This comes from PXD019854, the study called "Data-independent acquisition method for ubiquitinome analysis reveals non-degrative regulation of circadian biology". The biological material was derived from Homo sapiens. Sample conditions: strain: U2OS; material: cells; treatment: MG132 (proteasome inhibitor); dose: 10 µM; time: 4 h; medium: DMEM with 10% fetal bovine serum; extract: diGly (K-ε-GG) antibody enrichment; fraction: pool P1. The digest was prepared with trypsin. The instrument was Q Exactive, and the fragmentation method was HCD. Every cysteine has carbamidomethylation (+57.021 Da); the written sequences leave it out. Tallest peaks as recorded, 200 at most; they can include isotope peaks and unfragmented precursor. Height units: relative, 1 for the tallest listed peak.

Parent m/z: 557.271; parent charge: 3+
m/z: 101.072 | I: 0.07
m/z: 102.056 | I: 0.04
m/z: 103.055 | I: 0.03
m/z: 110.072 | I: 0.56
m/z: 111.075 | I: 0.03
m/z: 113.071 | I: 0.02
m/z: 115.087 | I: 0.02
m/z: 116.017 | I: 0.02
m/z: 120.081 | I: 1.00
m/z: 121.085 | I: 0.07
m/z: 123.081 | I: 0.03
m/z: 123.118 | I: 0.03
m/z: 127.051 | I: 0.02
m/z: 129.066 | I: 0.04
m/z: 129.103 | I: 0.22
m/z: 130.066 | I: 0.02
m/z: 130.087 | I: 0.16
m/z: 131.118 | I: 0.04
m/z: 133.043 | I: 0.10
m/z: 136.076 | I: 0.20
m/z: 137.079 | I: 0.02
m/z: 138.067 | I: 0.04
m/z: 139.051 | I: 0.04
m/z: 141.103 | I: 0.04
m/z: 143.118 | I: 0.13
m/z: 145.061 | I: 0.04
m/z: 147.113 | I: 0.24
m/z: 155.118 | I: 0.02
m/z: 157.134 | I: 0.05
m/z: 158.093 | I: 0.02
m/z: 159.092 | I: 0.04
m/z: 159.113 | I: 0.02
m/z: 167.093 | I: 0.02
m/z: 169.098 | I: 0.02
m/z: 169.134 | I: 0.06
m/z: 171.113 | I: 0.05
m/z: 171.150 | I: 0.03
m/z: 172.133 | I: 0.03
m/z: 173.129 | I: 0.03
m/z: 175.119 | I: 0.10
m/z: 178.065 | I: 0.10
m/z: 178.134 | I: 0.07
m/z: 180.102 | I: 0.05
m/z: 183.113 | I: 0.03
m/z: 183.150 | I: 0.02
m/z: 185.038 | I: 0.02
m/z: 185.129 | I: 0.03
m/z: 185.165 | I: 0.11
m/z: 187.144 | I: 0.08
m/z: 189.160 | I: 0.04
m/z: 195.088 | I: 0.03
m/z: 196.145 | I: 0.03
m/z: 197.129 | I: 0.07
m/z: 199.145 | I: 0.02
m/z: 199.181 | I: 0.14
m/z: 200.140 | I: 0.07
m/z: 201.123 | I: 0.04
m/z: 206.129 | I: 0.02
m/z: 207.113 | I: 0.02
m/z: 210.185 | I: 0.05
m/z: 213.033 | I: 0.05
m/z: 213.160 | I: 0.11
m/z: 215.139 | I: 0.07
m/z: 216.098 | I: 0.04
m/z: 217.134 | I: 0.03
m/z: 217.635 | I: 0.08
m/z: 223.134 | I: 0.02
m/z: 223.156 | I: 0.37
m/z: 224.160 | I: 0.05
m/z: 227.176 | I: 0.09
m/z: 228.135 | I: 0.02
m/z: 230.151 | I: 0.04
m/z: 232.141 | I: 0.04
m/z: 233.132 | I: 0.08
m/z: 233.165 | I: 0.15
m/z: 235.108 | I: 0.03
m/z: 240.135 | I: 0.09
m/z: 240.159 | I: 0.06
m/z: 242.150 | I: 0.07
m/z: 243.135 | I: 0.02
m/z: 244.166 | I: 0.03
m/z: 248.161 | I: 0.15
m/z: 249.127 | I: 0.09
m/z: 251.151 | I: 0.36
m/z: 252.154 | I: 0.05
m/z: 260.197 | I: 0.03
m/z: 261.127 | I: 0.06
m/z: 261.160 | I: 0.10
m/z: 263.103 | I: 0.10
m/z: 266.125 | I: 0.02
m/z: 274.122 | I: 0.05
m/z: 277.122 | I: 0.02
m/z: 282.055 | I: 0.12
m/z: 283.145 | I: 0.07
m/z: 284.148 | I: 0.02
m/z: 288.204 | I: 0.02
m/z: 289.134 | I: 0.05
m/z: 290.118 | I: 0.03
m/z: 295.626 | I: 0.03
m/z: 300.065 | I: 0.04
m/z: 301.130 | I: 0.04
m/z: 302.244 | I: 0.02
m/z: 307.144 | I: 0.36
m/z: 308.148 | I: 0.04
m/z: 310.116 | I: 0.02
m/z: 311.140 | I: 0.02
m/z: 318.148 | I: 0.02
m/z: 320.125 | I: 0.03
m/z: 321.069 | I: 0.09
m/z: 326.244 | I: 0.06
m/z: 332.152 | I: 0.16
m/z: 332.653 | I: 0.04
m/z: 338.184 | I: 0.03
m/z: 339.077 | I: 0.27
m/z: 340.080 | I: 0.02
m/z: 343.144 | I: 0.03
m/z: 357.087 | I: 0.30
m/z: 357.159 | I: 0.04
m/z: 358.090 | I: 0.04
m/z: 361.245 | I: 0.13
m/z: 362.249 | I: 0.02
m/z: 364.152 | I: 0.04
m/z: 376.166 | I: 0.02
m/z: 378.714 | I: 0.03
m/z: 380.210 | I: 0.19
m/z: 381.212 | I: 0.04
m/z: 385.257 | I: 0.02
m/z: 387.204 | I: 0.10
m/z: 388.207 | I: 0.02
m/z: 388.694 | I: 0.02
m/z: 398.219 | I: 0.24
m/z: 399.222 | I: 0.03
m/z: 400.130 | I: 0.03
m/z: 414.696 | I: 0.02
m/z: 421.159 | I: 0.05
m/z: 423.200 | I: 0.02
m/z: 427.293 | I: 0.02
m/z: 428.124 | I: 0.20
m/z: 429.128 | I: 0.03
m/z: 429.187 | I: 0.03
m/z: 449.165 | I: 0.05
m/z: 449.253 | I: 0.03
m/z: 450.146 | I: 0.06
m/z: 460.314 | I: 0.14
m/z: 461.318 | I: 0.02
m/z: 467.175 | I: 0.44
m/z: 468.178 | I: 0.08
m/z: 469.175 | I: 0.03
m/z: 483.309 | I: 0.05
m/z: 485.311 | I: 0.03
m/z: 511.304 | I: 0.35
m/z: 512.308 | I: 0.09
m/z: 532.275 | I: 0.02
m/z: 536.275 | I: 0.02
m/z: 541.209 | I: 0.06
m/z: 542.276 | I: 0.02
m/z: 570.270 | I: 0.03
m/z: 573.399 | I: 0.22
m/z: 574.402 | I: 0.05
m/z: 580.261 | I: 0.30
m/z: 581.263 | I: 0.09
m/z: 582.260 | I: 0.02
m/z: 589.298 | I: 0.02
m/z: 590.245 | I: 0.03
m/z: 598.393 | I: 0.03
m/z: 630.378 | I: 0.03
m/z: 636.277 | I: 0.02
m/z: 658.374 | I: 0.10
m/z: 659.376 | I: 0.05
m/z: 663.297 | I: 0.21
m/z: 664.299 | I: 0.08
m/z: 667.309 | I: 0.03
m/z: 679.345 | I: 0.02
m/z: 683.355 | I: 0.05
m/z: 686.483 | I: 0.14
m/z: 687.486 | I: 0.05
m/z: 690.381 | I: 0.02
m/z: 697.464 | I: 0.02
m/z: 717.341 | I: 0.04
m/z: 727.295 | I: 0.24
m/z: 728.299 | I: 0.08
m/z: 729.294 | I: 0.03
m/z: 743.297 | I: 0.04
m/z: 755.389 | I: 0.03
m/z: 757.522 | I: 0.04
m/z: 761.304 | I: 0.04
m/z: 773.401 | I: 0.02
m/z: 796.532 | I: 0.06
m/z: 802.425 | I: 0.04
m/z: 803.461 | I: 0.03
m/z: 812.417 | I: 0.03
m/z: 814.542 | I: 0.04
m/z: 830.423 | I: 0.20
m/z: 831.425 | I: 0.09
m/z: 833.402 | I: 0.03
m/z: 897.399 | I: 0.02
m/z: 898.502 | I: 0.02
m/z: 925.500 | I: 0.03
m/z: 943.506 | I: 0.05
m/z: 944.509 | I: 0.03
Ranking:
1. HIFLFDGLM[+15.9949]ICCK - almost certain, 99%
PTMs: oxidation on M9 | Formula: C75H116N18O19S3 | Calculated mass: 1668.7826 Da | Matched intensity: 55% | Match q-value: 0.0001 | Source protein: Son of sevenless homolog 1 (SOS1, Q07889) | Location: 460-472 | Measured neutral mass: 1668.791 Da
Peak annotations: 147.11: y1 | 307.14: y2 | 467.18: y3 | 580.26: y4 | 727.30: y5 | 364.15: y5²⁺ | 897.40: y7 | 251.15: b2 | 398.22: b3 | 511.30: b4 | 658.37: b5 | 773.40: b6 | 387.20: b6²⁺ | 830.42: b7 | 943.51: b8 | 129.10: y1-H2O | 130.09: y1-NH3 | 289.13: y2-H2O | 290.12: y2-NH3 | 449.17: y3-H2O | 450.15: y3-NH3 | 663.30: y5-CH4SO | 332.15: y5-CH4SO²⁺ | 833.40: y7-CH4SO | 380.21: b3-H2O | 755.39: b6-H2O | 812.42: b7-H2O | 925.50: b8-H2O | 223.16: a2 | 483.31: a4 | 630.38: a5 | 802.43: a7 | 143.12: internal GL-CO | 171.11: internal GL | 233.13: internal LM[+15.9949]-CO | 233.17: internal IF-CO | 235.11: internal FD-CO | 261.13: internal LM[+15.9949] | 261.16: internal IF | 263.10: internal FD | 274.12: internal IC | 318.15: internal GLM[+15.9949] | 320.13: internal FDG | 321.07: internal CC | 421.16: internal M[+15.9949]IC | 110.07: immonium H | 120.08: immonium F | 133.04: immonium C(cam) | 111.08: immonium H+i | 121.09: immonium F+i | 224.16: a2+i | 252.15: b2+i | 308.15: y2+i | 332.65: y5-CH4SO²⁺+i | 381.21: b3-H2O+i | 399.22: b3+i | 468.18: y3+i | 512.31: b4+i | 581.26: y4+i | 659.38: b5+i | 664.30: y5-CH4SO+i | 728.30: y5+i | 831.43: b7+i | 944.51: b8+i